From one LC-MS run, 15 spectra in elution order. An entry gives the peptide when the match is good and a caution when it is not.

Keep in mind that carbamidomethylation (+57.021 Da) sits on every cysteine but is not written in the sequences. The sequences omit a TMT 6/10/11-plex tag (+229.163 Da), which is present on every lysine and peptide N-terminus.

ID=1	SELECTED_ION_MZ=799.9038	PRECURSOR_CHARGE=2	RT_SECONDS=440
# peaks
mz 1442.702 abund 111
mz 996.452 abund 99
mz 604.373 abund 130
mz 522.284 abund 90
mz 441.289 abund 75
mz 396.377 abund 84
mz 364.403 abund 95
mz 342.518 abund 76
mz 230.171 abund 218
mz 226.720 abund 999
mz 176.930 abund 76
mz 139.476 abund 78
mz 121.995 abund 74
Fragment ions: nothing assigned
Potential peptides: unassigned

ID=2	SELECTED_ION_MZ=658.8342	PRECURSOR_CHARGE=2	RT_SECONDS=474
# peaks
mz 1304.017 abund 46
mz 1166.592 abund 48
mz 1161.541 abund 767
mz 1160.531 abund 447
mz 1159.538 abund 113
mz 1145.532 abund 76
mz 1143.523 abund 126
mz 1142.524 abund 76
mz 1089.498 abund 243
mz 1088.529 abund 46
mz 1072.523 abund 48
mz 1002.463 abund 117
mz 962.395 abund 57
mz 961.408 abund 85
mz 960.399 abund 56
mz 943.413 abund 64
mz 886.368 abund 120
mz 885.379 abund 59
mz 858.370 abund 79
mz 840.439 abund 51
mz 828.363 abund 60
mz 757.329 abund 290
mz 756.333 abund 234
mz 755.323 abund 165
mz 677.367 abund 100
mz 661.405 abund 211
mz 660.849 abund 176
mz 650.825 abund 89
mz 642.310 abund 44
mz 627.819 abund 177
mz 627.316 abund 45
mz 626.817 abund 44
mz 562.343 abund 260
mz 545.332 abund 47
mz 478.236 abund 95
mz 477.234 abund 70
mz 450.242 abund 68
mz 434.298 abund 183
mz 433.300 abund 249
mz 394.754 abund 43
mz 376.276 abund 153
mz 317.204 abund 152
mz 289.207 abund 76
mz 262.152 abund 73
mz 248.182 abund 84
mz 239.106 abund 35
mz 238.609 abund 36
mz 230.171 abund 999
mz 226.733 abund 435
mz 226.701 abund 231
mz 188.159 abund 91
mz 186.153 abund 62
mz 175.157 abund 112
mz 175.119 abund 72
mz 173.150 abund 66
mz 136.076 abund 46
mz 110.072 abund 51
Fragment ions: y1 at 376.276, y2 at 433.300, y3 at 562.343, y4 at 677.367, y5 at 840.439, b1 at 317.204, b2 at 477.234, b4 at 755.323, a1 at 289.207, imm Y at 136.076, intact tag at 230.171
Potential peptides:
1. SCYDEGK (90%)

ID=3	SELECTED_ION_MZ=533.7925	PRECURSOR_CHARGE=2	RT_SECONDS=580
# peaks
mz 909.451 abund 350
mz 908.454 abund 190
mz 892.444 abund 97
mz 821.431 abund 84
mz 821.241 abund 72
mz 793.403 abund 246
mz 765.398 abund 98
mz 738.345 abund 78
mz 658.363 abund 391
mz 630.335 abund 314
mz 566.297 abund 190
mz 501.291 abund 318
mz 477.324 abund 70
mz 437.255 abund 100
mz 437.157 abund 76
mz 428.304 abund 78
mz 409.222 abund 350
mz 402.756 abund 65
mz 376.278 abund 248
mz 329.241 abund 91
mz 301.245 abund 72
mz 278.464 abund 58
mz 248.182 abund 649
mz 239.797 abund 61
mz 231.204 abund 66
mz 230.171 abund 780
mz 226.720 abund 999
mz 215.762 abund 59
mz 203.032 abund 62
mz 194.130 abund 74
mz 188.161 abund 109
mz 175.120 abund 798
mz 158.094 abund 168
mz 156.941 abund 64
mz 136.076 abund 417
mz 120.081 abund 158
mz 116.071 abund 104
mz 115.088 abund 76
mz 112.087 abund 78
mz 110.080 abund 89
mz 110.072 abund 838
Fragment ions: y1 at 175.120, y3 at 437.255, y4 at 566.297, y6 at 738.345, b1 at 329.241, b3 at 501.291, b4 at 630.335, b5 at 793.403, y1-17 at 158.094, a1 at 301.245, a5 at 765.398, imm R-17 at 112.087, imm Y at 136.076, intact tag at 230.171
Potential peptides:
1. VGDEYVR (90%)
Species: Arabidopsis thaliana

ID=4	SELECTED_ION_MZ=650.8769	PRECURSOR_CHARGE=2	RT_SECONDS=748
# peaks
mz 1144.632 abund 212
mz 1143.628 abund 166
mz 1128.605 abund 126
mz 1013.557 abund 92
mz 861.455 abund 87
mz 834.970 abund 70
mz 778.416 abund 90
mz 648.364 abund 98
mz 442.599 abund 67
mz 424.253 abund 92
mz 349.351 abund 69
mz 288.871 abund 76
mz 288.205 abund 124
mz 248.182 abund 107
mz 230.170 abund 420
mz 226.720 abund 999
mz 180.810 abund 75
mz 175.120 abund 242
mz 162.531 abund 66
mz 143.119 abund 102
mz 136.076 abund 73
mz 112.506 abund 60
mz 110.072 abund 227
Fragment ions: nothing assigned
Potential peptides: no reliable match

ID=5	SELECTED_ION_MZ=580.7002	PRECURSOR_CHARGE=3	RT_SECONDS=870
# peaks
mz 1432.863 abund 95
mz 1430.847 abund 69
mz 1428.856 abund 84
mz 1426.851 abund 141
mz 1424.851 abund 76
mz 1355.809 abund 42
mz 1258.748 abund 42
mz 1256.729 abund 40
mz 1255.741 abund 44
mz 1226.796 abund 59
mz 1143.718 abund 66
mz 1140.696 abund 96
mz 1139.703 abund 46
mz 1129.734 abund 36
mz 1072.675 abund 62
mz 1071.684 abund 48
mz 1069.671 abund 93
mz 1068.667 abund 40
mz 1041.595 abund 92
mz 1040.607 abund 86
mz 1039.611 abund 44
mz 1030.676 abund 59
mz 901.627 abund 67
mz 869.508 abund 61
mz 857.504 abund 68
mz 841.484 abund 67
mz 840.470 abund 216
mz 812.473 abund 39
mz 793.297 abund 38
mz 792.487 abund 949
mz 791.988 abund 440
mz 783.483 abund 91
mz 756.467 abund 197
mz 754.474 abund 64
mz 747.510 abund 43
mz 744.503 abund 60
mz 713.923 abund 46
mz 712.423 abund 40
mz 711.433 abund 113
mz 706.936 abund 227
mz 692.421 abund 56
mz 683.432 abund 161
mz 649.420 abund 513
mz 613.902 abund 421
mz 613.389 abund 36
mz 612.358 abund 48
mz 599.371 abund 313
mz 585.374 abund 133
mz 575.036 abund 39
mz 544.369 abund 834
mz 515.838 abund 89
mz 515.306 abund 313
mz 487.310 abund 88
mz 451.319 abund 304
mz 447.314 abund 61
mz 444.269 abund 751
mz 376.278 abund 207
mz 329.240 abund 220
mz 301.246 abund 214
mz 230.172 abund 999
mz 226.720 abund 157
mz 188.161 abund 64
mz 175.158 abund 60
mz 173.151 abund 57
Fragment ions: y1 at 376.278, y2 at 447.314, y4 at 901.627, y4^2 at 451.319, y6 at 1129.734, y7 at 1226.796, y7^2 at 613.902, p-17^3 at 575.036, intact tag at 230.172
Potential peptides:
1. GVQPPMPKAK (70%)

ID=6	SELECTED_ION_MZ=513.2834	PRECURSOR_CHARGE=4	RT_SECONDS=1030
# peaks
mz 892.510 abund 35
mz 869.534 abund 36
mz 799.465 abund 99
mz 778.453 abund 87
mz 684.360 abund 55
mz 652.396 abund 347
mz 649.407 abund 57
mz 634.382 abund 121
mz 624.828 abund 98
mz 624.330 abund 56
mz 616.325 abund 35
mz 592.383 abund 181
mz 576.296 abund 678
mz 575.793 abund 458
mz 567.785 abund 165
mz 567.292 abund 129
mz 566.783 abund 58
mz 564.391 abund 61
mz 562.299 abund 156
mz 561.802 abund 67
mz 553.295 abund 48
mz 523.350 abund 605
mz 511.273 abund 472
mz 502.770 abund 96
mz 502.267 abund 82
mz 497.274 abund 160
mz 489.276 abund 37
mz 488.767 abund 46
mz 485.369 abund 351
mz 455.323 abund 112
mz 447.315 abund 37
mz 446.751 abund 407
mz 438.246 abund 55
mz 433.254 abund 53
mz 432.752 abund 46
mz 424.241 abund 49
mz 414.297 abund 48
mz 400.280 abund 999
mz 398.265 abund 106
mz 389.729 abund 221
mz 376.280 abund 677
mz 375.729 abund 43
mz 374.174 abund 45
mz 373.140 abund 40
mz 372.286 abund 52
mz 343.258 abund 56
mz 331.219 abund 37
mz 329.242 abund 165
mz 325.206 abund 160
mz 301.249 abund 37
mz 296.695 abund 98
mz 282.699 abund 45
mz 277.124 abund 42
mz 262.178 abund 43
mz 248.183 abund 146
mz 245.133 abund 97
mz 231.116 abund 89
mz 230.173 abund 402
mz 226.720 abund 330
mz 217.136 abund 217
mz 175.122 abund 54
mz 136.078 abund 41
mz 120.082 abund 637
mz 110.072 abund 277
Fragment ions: nothing assigned
Potential peptides: not identified

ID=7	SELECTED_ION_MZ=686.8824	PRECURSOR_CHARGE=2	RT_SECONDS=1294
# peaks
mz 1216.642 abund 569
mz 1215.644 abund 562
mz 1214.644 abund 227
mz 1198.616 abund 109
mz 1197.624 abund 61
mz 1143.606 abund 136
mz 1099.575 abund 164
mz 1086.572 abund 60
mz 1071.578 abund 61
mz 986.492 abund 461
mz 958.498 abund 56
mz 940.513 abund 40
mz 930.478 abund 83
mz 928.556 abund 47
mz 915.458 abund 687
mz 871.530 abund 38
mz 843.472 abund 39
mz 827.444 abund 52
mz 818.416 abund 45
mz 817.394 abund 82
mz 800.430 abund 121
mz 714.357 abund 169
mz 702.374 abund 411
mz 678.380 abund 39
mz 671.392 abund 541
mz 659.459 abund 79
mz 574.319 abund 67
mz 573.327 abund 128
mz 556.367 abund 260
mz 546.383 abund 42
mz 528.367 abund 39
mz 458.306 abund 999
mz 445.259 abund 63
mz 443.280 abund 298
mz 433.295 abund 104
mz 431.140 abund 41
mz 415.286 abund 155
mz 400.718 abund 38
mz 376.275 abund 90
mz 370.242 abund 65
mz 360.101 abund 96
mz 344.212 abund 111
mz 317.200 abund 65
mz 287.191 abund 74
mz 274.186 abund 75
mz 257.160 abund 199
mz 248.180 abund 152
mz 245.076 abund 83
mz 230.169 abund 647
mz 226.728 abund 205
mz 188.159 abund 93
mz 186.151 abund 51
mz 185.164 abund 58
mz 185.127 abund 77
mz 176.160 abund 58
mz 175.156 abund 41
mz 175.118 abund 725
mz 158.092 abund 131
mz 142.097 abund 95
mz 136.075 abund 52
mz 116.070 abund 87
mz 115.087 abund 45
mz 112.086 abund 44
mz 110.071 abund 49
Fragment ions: y1 at 175.118, y4 at 445.259, y5 at 573.327, y6 at 702.374, y11 at 1086.572, b1 at 287.191, b2 at 344.212, b6 at 671.392, b7 at 800.430, b7^2 at 400.718, b11 at 1198.616, y1-17 at 158.092, p-17^2 at 678.380, imm R-17 at 112.086, intact tag at 230.169
Potential peptides:
1. GGRGGGEQGRGR (75%)
Likely co-fragmented peptide: GGVIDEDALVR/2 at m/z 686.90, with y2 at 274.186, b3 at 443.280, y4 at 458.306, b4 at 556.367, b7 at 915.458

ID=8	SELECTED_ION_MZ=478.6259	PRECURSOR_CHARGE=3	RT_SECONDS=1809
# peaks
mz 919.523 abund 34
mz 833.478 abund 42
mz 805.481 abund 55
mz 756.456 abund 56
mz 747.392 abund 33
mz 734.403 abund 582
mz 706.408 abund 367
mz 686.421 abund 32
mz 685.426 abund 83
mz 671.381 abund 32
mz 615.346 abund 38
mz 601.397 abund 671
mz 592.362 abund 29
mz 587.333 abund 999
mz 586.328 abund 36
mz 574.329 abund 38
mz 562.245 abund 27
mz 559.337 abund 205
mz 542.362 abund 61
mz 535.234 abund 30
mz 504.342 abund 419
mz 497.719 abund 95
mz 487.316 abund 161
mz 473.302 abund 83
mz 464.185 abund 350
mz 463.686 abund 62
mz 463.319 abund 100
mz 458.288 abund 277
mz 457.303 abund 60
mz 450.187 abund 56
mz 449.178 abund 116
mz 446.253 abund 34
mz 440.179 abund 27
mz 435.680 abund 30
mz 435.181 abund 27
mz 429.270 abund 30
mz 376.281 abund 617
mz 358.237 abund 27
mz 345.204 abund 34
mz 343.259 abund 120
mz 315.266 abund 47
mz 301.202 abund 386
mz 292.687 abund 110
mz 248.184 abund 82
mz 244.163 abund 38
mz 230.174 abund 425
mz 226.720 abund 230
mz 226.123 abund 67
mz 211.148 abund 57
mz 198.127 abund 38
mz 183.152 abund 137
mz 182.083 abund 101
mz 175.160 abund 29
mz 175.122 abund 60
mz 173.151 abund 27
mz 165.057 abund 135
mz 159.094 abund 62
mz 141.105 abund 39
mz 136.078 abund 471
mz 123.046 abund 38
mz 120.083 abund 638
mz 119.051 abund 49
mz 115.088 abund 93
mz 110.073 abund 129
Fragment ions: y1 at 376.281, y2 at 504.342, y3 at 601.397, y3^2 at 301.202, b1 at 343.259, b2 at 458.288, b3 at 587.333, b4 at 734.403, b5 at 833.478, y2-17 at 487.316, y2-17^2 at 244.163, y3-17^2 at 292.687, a1 at 315.266, a3 at 559.337, a4 at 706.408, a5 at 805.481, internal-PQ-28 at 198.127, internal-PQ at 226.123, imm F at 120.083, intact tag at 230.174
Potential peptides:
1. LDEFVPQK (95%)

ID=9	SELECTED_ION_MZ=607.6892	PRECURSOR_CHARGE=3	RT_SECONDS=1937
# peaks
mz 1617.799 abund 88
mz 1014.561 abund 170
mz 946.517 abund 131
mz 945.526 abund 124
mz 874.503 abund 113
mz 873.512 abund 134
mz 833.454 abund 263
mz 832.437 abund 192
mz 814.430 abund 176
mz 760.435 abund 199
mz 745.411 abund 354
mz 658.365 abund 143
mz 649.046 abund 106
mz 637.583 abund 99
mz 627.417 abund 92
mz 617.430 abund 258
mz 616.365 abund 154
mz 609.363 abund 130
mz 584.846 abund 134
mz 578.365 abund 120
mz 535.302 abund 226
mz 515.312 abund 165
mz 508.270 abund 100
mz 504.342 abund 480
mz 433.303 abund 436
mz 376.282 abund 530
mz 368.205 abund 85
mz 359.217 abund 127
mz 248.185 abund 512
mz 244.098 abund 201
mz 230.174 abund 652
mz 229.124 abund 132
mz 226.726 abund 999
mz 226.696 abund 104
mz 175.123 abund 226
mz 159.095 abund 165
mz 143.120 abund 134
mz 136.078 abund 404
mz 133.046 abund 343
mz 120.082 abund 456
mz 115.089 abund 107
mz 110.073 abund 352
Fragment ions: y1 at 376.282, y2 at 433.303, y3 at 504.342, y4 at 617.430, b3 at 515.312, b4 at 616.365, b5 at 745.411, b6 at 832.437, b7 at 945.526, b6-18 at 814.430, imm C(cam) at 133.046, intact tag at 230.174, b7 iso1 at 946.517
Potential peptides:
1. AVDTESLCVLAGK (98%)

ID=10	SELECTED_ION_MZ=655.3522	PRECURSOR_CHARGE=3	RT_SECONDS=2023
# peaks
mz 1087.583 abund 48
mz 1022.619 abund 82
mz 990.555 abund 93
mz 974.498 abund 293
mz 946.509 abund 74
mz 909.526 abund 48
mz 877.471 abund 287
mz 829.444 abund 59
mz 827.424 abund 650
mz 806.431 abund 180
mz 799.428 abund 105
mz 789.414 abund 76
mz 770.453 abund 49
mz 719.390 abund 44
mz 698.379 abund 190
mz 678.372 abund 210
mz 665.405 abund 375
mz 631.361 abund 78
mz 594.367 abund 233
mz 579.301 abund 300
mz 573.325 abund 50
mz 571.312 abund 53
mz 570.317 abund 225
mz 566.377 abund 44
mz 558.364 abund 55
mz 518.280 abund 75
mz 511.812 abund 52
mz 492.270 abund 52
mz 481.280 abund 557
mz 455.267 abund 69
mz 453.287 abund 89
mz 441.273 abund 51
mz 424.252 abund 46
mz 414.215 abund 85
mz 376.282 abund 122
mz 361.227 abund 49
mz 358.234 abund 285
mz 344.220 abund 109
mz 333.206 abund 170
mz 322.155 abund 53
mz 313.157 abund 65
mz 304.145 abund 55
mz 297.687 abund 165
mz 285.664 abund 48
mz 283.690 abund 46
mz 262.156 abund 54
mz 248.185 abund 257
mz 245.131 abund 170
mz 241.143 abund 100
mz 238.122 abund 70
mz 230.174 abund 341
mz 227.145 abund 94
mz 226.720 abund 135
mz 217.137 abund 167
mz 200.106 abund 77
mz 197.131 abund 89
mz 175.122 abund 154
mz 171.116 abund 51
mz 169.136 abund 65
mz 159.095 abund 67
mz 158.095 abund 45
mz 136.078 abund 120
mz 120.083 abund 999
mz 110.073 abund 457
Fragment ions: y1 at 175.122, y2 at 262.156, y3 at 361.227, y4 at 492.270, y5 at 579.301, y6 at 678.372, y7 at 806.431, y8 at 877.471, y9 at 990.555, b1 at 358.234, b3 at 570.317, b4 at 698.379, b5 at 827.424, b6 at 974.498, b7 at 1087.583, y1-17 at 158.095, y2-17 at 245.131, y4-17^2 at 238.122, y7-17 at 789.414, a5 at 799.428, a6 at 946.509, internal-AQ at 200.106, imm F at 120.083, intact tag at 230.174, b3 iso1 at 571.312
Potential peptides:
1. QPDQEFLAQVSMVSR (99%)

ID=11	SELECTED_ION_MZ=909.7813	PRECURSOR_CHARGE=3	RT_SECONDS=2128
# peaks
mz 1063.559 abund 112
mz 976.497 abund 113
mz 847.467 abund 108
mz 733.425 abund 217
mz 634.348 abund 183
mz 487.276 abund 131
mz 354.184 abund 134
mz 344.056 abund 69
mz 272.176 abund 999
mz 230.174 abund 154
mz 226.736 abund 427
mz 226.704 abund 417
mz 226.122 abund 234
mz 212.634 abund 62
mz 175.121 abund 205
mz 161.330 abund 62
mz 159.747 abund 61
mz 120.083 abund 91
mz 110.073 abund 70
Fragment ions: y1 at 175.121, y2 at 272.176, b3 at 487.276, b4 at 634.348, b5 at 733.425, b6 at 847.467, b7 at 976.497, b8 at 1063.559, internal-PQ at 226.122, internal-PQQ at 354.184, imm F at 120.083, intact tag at 230.174
Potential peptides:
1. AADFVNESSPQQVEAFDEFDPR (90%)

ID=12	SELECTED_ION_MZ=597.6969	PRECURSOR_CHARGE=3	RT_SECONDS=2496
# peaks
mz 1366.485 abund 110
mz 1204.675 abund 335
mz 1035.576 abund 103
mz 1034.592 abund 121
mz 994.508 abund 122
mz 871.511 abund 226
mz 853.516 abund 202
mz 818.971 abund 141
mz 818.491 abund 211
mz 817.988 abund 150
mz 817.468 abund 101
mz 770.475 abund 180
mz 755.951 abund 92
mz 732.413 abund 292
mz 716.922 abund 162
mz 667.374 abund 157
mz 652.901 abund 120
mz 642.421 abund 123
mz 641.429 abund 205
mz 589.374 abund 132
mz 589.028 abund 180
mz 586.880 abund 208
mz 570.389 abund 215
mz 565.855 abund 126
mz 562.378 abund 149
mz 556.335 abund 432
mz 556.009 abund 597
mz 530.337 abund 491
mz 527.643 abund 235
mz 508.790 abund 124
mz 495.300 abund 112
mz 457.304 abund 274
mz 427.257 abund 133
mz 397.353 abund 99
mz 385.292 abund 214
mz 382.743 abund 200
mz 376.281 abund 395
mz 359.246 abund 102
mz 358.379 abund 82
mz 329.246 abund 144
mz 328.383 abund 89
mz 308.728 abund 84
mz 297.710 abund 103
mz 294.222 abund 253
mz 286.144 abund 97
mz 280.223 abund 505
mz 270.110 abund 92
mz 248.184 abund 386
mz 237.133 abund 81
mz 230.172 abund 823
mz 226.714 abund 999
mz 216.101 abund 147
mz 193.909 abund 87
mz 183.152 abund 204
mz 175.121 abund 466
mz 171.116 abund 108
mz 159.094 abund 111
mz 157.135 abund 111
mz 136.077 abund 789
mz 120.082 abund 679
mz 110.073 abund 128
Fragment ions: y1 at 175.121, y3 at 359.246, y6 at 732.413, y8 at 994.508, b1^2 at 294.222, b5^2 at 530.337, b6^2 at 586.880, b8^2 at 716.922, imm F at 120.082, intact tag at 230.172
Potential peptides:
1. KPIFDLMEAIR (80%)

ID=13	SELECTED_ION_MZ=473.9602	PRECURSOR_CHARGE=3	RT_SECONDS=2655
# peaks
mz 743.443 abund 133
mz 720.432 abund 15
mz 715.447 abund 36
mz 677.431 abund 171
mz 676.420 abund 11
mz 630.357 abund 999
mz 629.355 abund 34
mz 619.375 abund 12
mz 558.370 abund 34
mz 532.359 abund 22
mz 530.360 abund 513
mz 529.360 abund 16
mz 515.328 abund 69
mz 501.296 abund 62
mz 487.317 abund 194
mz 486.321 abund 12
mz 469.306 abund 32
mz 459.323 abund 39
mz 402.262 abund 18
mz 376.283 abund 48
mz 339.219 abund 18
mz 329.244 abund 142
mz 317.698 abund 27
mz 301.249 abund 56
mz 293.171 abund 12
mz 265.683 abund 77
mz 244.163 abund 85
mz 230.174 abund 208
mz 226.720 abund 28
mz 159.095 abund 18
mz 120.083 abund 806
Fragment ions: nothing assigned
Potential peptides: unknown

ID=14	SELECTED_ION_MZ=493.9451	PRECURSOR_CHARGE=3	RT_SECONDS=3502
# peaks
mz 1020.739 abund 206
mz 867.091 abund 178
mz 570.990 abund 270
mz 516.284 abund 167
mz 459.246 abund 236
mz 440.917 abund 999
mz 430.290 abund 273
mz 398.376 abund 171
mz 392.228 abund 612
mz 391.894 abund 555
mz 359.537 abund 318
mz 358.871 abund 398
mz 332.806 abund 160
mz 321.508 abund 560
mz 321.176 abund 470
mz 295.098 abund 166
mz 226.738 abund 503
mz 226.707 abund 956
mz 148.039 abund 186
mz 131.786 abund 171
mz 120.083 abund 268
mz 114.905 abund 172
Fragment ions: nothing assigned
Potential peptides: no reliable match

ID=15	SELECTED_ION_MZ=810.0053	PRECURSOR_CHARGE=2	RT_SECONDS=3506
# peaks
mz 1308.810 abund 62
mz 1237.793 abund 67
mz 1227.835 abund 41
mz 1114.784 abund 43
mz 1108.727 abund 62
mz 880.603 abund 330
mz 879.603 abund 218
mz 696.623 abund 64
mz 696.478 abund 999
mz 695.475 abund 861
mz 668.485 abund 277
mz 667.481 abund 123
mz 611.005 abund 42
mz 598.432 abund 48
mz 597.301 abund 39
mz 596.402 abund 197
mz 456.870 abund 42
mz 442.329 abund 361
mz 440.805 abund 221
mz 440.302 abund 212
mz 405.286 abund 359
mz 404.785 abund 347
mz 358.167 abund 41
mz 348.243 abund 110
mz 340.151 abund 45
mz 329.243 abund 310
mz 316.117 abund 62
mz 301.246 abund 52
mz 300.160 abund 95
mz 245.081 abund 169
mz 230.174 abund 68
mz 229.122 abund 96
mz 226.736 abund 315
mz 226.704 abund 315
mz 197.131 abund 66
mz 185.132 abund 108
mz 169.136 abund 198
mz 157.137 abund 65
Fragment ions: nothing assigned
Potential peptides: unassigned

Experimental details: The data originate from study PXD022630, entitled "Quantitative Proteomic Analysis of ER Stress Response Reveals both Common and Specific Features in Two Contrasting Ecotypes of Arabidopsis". Biological source: Arabidopsis thaliana. Sample details: material: whole seedlings. enzyme=trypsin. The peptide ions were fragmented by HCD; the mass spectrometer was Q Exactive.